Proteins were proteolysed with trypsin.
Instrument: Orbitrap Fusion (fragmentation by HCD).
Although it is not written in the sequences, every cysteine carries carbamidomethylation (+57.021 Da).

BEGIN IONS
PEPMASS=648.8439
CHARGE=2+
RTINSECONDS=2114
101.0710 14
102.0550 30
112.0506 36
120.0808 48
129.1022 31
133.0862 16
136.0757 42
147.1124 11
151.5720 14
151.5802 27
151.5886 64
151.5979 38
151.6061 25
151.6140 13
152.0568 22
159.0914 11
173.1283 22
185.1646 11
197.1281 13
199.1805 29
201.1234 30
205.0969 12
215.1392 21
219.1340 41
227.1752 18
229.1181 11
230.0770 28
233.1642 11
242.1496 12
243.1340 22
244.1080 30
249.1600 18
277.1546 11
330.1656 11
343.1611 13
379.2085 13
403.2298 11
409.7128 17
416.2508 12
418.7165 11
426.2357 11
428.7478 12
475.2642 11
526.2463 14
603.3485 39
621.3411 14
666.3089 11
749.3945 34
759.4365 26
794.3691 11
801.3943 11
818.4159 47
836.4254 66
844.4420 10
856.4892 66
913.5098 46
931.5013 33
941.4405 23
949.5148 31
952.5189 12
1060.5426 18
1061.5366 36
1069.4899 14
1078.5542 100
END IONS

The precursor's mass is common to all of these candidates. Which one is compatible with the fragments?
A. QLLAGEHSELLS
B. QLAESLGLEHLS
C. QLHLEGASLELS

Option C: QLHLEGASLELS. Matching the b and y ions to the spectrum gives 6 for A, 3 for B and 10 for C.

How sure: 99%
Explained peaks: a(1) (101.0710), imm(E) (102.0550), y(2)-H2O (201.1234), y(2) (219.1340), b(2) (242.1496), y(3)-H2O (330.1656), b(3) (379.2085), b(8)-H2O++ (409.7128), b(8)++ (418.7165), b(9)++ (475.2642), b(5) (621.3411), b(7) (749.3945), b(8)-H2O (818.4159), b(8) (836.4254), b(9)-H2O (931.5013), b(9) (949.5148), b(10)-H2O (1060.5426), b(10)-NH3 (1061.5366), b(10) (1078.5542)